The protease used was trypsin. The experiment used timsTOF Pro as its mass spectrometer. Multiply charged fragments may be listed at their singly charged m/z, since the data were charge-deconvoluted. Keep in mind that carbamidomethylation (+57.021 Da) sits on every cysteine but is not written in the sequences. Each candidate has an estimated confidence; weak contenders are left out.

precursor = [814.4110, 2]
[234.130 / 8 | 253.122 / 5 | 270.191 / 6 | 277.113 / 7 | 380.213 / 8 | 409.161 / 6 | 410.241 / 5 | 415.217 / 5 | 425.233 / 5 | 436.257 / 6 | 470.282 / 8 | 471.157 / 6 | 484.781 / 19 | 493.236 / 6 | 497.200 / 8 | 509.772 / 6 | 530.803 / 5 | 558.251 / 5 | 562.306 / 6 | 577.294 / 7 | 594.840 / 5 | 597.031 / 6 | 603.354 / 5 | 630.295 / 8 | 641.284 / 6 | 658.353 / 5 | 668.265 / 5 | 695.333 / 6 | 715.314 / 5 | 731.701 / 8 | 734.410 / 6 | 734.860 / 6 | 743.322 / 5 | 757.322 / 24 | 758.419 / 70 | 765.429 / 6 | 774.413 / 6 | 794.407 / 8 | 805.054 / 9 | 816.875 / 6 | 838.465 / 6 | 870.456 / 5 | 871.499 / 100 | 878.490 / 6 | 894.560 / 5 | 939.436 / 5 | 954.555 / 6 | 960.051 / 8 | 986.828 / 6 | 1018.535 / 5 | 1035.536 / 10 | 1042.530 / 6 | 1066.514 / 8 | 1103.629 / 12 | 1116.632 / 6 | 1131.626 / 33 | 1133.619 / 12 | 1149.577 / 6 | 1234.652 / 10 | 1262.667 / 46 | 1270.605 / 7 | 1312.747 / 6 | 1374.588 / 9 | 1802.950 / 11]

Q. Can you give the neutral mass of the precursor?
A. M = (m/z − 1.00728) × 2 = 1626.807 Da.

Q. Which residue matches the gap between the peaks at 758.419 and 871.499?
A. The residue matching the gap of 113.080 is leucine or isoleucine (L/I), residue mass 113.084.

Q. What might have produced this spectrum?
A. LRPLYDIPYMFEA [almost certain]

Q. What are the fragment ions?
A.
* 270.191 = b2
* 436.257 = b7^2
* 484.781 = b8^2
* 497.200 = y4
* 757.322 = y6
* 758.419 = b6
* 871.499 = b7
* 1103.629 = a9
* 1131.626 = b9
* 1262.667 = b10

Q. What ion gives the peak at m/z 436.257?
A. m/z 436.257 is due to b7^2, that is, the first 7 residues (LRPLYDI), charge 2+.

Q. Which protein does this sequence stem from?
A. Staphylococcal nuclease domain-containing protein 1 (Snd1, Q78PY7), residues 390 to 402.